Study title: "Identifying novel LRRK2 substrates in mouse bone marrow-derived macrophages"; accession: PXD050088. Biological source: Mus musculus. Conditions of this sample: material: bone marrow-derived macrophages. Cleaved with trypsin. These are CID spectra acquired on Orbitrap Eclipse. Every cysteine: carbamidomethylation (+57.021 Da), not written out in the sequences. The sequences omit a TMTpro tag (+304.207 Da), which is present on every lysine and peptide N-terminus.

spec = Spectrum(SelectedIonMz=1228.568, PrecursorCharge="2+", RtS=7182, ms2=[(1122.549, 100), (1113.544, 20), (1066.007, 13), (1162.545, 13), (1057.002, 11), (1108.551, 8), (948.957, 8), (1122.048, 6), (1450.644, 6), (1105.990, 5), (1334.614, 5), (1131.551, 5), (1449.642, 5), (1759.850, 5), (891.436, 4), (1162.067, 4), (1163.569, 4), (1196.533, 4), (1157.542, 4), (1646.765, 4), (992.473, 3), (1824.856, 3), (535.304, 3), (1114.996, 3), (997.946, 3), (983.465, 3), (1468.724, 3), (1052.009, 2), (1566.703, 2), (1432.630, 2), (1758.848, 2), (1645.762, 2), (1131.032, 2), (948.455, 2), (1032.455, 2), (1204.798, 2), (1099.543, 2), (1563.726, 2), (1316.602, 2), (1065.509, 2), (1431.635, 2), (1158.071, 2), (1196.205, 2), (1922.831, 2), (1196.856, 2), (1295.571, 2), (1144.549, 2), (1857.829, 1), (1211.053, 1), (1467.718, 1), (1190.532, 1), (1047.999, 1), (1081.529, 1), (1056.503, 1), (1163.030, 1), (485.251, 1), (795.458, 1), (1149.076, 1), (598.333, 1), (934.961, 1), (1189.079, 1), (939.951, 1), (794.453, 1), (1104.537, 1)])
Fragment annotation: b2 = 535.304; b6 = 891.436; b15-H3PO4^2 = 948.455; b16-NH3^2 = 1032.455; b17-H3PO4^2 = 1065.509; b17-NH3^2 = 1105.990; b18-H3PO4^2 = 1122.048; b8-H2O = 1144.549; b10-H2O = 1316.602; b10 = 1334.614; b11-H2O = 1431.635; b11-H2O iso1 = 1432.630; b11 = 1449.642; b11 iso1 = 1450.644; y13-H3PO4 = 1467.718; b13-H3PO4 = 1645.762; b13-H3PO4 iso1 = 1646.765; b14-H3PO4 = 1758.848; b14-H3PO4 iso1 = 1759.850
Interpretation: TEPSGDRDGDDLT[Phospho]LHSFLP (prob. 95%) or TEPSGDRDGDDLTLHS[Phospho]FLP (prob. 5%)
The site of the modification is ambiguous.
Modified residues: phosphorylation on T13
Chemical formula: C96[13C]7H160N25[15N]2O40P
Cleavages seen: 4 of 18
Precursor neutral mass: 2455.121 Da
Order taken from the database: T1-E2, P3-D6, R7-D10, L12-P19